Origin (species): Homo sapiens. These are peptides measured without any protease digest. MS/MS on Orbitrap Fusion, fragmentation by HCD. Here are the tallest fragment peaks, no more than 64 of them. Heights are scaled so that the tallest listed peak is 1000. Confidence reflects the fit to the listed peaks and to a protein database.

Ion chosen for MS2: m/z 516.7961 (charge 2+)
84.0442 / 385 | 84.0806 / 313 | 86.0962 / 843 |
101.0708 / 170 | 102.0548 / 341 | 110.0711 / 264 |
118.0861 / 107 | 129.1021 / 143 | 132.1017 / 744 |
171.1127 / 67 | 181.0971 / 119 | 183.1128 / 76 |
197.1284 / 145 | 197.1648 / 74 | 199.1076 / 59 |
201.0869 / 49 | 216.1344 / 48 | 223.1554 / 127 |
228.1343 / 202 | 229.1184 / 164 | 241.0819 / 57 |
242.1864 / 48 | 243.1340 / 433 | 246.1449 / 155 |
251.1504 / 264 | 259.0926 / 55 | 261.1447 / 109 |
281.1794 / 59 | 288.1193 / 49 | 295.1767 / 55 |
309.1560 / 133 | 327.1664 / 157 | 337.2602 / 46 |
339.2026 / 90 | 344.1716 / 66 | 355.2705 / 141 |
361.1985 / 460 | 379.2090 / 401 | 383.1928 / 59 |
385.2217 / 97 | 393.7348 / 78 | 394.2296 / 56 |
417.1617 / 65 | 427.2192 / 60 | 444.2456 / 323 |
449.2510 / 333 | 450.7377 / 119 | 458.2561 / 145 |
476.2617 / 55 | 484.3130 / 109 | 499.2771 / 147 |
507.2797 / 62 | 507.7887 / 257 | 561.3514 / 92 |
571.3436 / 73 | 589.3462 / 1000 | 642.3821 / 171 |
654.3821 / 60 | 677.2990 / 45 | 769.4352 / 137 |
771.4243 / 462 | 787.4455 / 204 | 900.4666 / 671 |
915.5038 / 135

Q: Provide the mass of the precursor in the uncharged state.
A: M = (m/z − 1.00728) × 2 = 1031.578 Da.

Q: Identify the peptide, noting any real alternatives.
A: HLQPLPTQV
Assignment confidence: very high, 99%

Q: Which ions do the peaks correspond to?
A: 589.35 -> b5; 86.10 -> immonium L/I; 361.20 -> b3-H2O; 379.21 -> b3; 84.04 -> immonium Q-NH3; 449.25 -> b8-H2O++; 444.25 -> y4; 110.07 -> immonium H; 251.15 -> b2; 507.79 -> p-H2O++; 787.45 -> b7; 228.13 -> y2-H2O; 101.07 -> immonium Q; 229.12 -> y2-NH3; 327.17 -> int. PTQ; 246.14 -> y2; 458.26 -> b8++; 769.44 -> b7-H2O; 915.50 -> b8; 309.16 -> int. PTQ-H2O; 223.16 -> a2; 181.10 -> int. PT-H2O; 118.09 -> y1; 385.22 -> b7-H2O++; 561.35 -> a5; 339.20 -> int. LQP; 171.11 -> int. PT-CO; 654.38 -> y6; 427.22 -> y4-NH3; 199.11 -> int. PT; 394.23 -> b7++; 476.26 -> b4; 295.18 -> b5++
Looks chimeric with: KLIESAEEL (2+, m/z 516.29): 132.10 -> y1; 242.19 -> b2; 261.14 -> y2; 355.27 -> b3; 484.31 -> b4; 571.34 -> b5; 642.38 -> b6; 677.30 -> y6; 771.42 -> b7; 900.47 -> b8